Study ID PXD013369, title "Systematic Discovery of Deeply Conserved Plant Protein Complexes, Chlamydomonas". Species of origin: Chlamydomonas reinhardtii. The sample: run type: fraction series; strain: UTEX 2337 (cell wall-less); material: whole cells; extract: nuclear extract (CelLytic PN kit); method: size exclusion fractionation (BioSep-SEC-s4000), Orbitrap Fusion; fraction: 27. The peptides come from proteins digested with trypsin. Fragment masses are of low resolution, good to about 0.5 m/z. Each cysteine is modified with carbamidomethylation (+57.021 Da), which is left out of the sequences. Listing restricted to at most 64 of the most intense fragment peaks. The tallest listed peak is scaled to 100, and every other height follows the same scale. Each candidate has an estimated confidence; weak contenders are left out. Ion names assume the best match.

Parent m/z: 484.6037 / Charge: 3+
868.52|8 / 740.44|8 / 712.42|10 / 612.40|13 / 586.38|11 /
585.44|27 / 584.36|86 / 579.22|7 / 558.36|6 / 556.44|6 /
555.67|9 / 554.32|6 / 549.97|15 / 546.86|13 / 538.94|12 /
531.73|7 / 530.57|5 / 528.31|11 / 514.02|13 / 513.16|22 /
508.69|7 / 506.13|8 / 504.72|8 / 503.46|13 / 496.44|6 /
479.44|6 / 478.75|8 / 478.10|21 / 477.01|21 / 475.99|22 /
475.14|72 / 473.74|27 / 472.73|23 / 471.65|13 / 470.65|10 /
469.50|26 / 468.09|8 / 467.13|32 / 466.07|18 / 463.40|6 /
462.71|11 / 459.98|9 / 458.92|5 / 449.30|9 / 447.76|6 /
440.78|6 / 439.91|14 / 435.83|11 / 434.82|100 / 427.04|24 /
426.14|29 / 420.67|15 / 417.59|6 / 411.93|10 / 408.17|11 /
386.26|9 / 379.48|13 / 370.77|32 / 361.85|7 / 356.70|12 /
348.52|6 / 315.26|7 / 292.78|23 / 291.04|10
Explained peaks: 386.26 y4 | 584.36 y6 | 712.42 y7 | 356.70 y7²⁺ | 420.67 y8²⁺ | 612.40 b6 | 740.44 b7 | 370.77 b7²⁺ | 868.52 b8 | 434.82 b8²⁺ | 478.75 precursor-H2O³⁺ | 585.44 y6 13C
Possible peptides:
#1 KQAVGQQQPTPAAK | fairly high, 90%
PTMs: none | Molecular formula: C62H106N20O20 | Precursor error: +0.0 ppm | Share of listed intensity explained: 32% | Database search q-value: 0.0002 | Protein match: FK506-binding protein (CHLRE_14g616100v5, A0A2K3CXM5) | Protein's organism: Chlamydomonas reinhardtii | Neutral mass: 1450.789 Da